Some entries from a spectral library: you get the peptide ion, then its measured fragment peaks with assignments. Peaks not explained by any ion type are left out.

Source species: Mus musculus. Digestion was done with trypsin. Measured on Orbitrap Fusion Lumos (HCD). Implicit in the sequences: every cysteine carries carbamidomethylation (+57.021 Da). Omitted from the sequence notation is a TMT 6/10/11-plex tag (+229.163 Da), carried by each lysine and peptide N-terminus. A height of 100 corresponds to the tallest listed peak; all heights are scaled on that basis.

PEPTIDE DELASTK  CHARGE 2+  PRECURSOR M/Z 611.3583
-----
mz[230.170]=72 [intact tag],
mz[345.197]=13 [b1+],
mz[376.276]=100 [y1+],
mz[446.245]=5 [a2+],
mz[474.240]=20 [b2+],
mz[477.323]=10 [y2+],
mz[564.355]=14 [y3+],
mz[587.324]=14 [b3+],
mz[618.366]=17 [y4-NH3+],
mz[635.392]=11 [y4+],
mz[658.361]=10 [b4+],
mz[745.392]=7 [b5+]
-----
Match confidence: 0.99

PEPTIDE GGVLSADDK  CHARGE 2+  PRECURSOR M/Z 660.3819
-----
mz[230.170]=100 [intact tag],
mz[344.213]=35 [b2+],
mz[376.276]=86 [y1+],
mz[415.286]=18 [a3+],
mz[443.281]=26 [b3+],
mz[491.303]=10 [y2+],
mz[556.365]=23 [b4+],
mz[643.397]=11 [b5+],
mz[651.869]=9 [parent-NH3++],
mz[677.365]=13 [y4+],
mz[764.397]=31 [y5+],
mz[829.460]=8 [b7+],
mz[877.480]=22 [y6+],
mz[944.487]=16 [b8+],
mz[976.548]=11 [y7+]
-----
Match confidence: 0.99

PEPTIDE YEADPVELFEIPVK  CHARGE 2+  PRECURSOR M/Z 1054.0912
-----
mz[120.081]=9 [imm(F)],
mz[136.076]=3 [imm(Y)],
mz[169.134]=5 [internal PV-CO],
mz[197.129]=7 [internal PV],
mz[230.170]=31 [intact tag],
mz[277.118]=4 [internal FE],
mz[326.171]=6 [internal PVE],
mz[365.239]=6 [a1+],
mz[376.276]=30 [y1+],
mz[390.202]=3 [internal ELF],
mz[393.234]=10 [b1+],
mz[439.256]=5 [internal PVEL],
mz[475.345]=6 [y2+],
mz[494.282]=5 [a2+],
mz[522.276]=19 [b2+],
mz[572.397]=76 [y3+],
mz[593.313]=12 [b3+],
mz[685.481]=12 [y4+],
mz[708.340]=100 [b4+],
mz[715.365]=6 [internal PVELFE],
mz[805.393]=6 [b5+],
mz[814.522]=5 [y5+],
mz[876.467]=4 [a6+],
mz[904.461]=12 [b6+],
mz[961.592]=5 [y6+],
mz[1005.507]=4 [a7+],
mz[1033.504]=27 [b7+],
mz[1146.587]=16 [b8+],
mz[1203.719]=3 [y8+],
mz[1293.655]=9 [b9+],
mz[1394.707]=4 [a10+],
mz[1399.839]=10 [y10+],
mz[1422.697]=26 [b10+],
mz[1535.779]=8 [b11+]
-----
Match confidence: 0.99